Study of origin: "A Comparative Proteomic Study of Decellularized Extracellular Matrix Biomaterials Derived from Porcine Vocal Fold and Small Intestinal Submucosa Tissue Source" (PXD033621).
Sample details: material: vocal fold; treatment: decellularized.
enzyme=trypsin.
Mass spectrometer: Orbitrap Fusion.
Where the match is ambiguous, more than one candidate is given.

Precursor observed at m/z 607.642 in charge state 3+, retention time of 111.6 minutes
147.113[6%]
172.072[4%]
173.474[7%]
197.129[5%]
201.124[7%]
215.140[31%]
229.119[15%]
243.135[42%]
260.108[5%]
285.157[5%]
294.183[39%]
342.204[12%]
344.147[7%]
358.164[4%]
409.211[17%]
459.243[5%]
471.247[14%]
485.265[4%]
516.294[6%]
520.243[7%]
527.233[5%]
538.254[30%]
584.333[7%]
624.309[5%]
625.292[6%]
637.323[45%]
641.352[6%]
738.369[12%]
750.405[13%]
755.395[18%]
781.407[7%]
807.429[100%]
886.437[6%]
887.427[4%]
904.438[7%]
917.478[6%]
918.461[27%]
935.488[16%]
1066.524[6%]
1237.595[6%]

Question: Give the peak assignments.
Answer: y_7+ at 807.429, y_5+ at 637.323, b_2+ at 243.135, y_2+ at 294.183, a_2+ at 215.140, y_4+ at 538.254, y_8-NH3+ at 918.461, b_7+ at 755.395, y_3+ at 409.211, y_8+ at 935.488, int(EV) at 229.119, b_4+ at 471.247, y_6+ at 750.405, b_7-NH3+ at 738.369, b_3+ at 342.204, y_4-H2O+ at 520.243, b_5+ at 584.333, int(VED) at 344.147, int(EV-CO) at 201.124, y_1+ at 147.113, b_8+ at 886.437, b_6+ at 641.352, y_8-H2O+ at 917.478, y_11+ at 1237.595, y_9+ at 1066.524, int(MQ) at 260.108, y_8-H2O++ at 459.243, int(LGN) at 285.157, int(GN) at 172.072, int(EVE) at 358.164

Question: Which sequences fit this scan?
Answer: LEVELGNMQGLVEDFK (0.99)

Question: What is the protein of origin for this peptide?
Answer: Keratin, type II cytoskeletal 8 (KRT4, A0A8D0U081), residues 147 to 162 (shared; other genes: 8).

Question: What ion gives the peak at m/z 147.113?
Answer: What appears at m/z 147.113 is y_1+, namely the last residue (K), charge 1+.

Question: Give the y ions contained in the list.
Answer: y1, y2, y3, y4, y5, y6, y7, y8, y9 and y11.

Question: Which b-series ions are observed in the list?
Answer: b2, b3, b4, b5, b6, b7 and b8.